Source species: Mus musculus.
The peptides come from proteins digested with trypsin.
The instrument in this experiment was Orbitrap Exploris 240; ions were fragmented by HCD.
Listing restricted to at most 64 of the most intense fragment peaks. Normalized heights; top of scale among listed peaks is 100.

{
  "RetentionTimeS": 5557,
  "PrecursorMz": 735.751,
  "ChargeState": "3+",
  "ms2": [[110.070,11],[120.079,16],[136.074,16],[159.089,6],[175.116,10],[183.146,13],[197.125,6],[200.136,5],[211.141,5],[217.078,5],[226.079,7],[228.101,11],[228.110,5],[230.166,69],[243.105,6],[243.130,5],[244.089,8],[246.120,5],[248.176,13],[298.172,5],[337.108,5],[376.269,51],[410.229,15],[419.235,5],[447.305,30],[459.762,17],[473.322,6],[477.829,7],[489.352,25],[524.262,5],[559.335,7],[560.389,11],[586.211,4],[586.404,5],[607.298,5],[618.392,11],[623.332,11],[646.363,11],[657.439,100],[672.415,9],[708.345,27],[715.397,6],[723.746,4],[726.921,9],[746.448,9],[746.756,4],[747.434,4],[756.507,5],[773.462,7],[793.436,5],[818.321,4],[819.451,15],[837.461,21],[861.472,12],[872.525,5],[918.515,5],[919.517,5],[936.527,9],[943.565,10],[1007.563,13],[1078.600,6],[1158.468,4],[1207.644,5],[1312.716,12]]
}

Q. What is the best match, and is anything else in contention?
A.
- [TMT6plex]-M[Oxidation]FVLTVAAENQVPLAK[TMT6plex] [near certain, 99%]

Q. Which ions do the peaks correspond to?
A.
- 376.269: y1+ +K[TMT6plex]
- 447.305: y2+ +A
- 560.389: y3+ +L
- 657.439: y4+ +P
- 756.507: y5+ +V
- 524.262: b2+ +[TMT6plex]-M[Oxidation]F
- 623.332: b3+ +V
- 837.461: b5+ +LT
- 936.527: b6+ +V
- 1007.563: b7+ +A
- 1078.600: b8+ +A
- 1207.644: b9+ +E
- 559.335: b3-CH4SO+
- 672.415: b4-CH4SO+
- 773.462: b5-CH4SO+
- 819.451: b5-H2O+
- 872.525: b6-CH4SO+
- 918.515: b6-H2O+
- 943.565: b7-CH4SO+
- 120.079: F immonium
- 230.166: tag ion
- 919.517: b6-H2O+ isotope

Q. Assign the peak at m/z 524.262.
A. Identity of m/z 524.262: b2+ - the first 2 residues (MF), charge 1+.

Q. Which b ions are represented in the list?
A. b2, b3, b5, b6, b7, b8 and b9.

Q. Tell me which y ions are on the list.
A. y1, y2, y3, y4 and y5.

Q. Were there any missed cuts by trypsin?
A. The peptide contains none.